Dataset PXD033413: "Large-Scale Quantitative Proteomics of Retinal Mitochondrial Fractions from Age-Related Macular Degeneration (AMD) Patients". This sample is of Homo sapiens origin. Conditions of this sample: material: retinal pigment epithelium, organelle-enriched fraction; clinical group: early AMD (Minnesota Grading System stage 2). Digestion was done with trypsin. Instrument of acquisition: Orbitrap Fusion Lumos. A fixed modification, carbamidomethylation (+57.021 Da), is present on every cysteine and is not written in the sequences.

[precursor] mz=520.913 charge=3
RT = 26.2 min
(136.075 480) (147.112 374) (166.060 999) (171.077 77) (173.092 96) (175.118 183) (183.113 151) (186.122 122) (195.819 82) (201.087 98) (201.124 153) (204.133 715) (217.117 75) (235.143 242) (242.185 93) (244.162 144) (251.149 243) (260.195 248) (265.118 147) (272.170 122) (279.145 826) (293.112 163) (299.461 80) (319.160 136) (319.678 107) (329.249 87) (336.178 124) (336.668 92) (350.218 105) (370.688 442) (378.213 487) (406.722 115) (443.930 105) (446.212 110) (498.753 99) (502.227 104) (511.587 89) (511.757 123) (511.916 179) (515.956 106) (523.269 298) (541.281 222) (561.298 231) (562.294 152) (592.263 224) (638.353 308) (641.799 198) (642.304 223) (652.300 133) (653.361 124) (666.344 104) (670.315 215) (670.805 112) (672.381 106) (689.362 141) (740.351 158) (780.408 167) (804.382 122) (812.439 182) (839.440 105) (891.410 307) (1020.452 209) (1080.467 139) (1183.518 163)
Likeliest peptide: (+27.99)-HLVYESDQNKDGK
Confidence: 0.90
Modifications: formylation on the N-terminus
Chemical formula: C66H101N19O25
Explained intensity: 59%
Protein's organism: Homo sapiens
Order not fixed by the main ion series: N9-K10
Matched peaks:
ion	m/z
imm Y	136.075
y1	147.112
b1	166.060
y2-H2O	186.122
y2	204.133
a2	251.149
YE-CO internal	265.118
b2	279.145
YE internal	293.112
y3	319.160
y6-H2O^2+	336.178
y6-NH3^2+	336.668
a3	350.218
b3	378.213
y8^2+	446.212
b4-H2O	523.269
y5	561.298
y10^2+	592.263
y11^2+	641.799
y11^2+ iso1	642.304
b5-H2O	652.300
b5	670.315
y6	689.362
y7	804.382
y8	891.410
y9	1020.452
y10	1183.518